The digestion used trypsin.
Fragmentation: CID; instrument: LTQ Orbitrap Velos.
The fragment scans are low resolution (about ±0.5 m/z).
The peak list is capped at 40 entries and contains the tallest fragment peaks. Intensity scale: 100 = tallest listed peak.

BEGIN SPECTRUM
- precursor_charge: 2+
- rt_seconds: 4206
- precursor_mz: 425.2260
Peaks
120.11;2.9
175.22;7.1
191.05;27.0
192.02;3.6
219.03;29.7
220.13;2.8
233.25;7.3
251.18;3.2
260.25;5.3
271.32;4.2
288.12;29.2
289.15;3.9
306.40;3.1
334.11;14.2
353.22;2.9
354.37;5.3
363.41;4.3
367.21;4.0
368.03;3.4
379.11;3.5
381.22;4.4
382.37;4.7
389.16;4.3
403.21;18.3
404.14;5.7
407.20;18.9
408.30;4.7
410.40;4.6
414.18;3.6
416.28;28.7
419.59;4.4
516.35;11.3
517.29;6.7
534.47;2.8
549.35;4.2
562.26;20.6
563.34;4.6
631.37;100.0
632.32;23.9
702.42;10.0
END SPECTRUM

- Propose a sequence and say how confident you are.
  FADLDLR (prob. 0.99)

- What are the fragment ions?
  175.22 y1 | 288.12 y2 | 403.21 y3 | 516.35 y4 | 631.37 y5 | 702.42 y6 | 219.03 b2 | 334.11 b3 | 562.26 b5 | 191.05 a2 | 416.28 prec-H2O++ | 404.14 y3 iso1 | 563.34 b5 iso1 | 632.32 y5 iso1

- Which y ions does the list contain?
  y1, y2, y3, y4, y5 and y6.

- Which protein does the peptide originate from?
  Ribonuclease P protein subunit p30 (RPP30, P78346), residues 4 to 10.